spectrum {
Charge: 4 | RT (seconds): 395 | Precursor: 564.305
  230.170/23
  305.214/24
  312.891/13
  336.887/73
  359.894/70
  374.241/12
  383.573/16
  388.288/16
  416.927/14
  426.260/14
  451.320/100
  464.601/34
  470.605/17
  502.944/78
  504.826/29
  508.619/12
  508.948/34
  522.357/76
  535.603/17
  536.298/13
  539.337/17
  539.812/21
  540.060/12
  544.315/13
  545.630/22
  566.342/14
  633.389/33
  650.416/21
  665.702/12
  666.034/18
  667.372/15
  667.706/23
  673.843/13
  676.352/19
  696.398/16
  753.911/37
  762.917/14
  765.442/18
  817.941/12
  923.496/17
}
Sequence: [+304.2071]-RK[+304.2071]DS[+79.9663]AQDDQAK[+304.2071] 99%
Modified residues: a TMTpro tag on the N-terminus, a TMTpro tag on K2, phosphorylation on S4 and a TMTpro tag on K11; Chemical formula: C73[13C]21H160N21[15N]6O33P; Theoretical neutral mass: 2253.1936 Da; Bond coverage: 5 of 10
What each peak is:
451.320	y1
522.357	y2
650.416	y3
765.442	y4
504.826	b3(2+)
336.887	b3(3+)
535.603	b8(3+)
633.389	y3-NH3
539.337	b4-H3PO4(2+)
696.398	b7-H3PO4(2+)
753.911	b8-H3PO4(2+)
817.941	b9-H3PO4(2+)
539.812	precursor-H3PO4(4+)
305.214	tag ion
540.060	precursor-H3PO4(4+) 13C

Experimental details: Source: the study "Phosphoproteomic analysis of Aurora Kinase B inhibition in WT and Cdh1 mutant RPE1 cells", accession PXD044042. Biological source: Homo sapiens. Conditions of this sample: strain: RPE1; material: cells; tmt mix: wild type and Cdh1 mutant, barasertib and untreated. Proteins were digested with trypsin. Tandem mass spectra were obtained on Orbitrap Eclipse by means of HCD fragmentation.